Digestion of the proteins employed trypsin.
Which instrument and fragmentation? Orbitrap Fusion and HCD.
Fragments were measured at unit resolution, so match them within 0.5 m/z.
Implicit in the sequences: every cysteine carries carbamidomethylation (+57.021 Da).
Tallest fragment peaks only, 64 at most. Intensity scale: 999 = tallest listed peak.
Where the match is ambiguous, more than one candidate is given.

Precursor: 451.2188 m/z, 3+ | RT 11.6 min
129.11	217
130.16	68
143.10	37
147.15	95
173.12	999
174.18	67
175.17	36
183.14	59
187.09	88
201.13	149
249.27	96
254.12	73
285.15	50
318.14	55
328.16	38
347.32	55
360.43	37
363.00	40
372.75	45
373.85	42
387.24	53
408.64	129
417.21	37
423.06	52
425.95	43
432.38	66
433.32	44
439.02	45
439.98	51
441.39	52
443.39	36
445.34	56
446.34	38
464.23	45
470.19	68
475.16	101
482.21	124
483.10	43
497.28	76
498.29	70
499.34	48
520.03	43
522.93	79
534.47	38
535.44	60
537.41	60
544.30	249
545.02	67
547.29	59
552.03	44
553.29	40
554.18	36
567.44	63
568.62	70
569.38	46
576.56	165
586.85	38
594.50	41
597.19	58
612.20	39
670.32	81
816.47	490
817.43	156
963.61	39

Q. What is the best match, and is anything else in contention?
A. TVSTM(ox)PEDKAEK 0.99

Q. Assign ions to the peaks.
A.
y1-18: 129.11
y1: 147.15
a2: 173.12
b2-18: 183.14
b2: 201.13
y3: 347.32
y6^2: 360.43
y7^2: 408.64
y4: 475.16
y8^2: 482.21
y10^2: 576.56
y7: 816.47
y7 iso1: 817.43
y8: 963.61

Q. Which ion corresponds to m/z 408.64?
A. Peak at m/z 408.64, assigned y7^2: the last 7 residues (PEDKAEK), charge 2+.

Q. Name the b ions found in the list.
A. b2.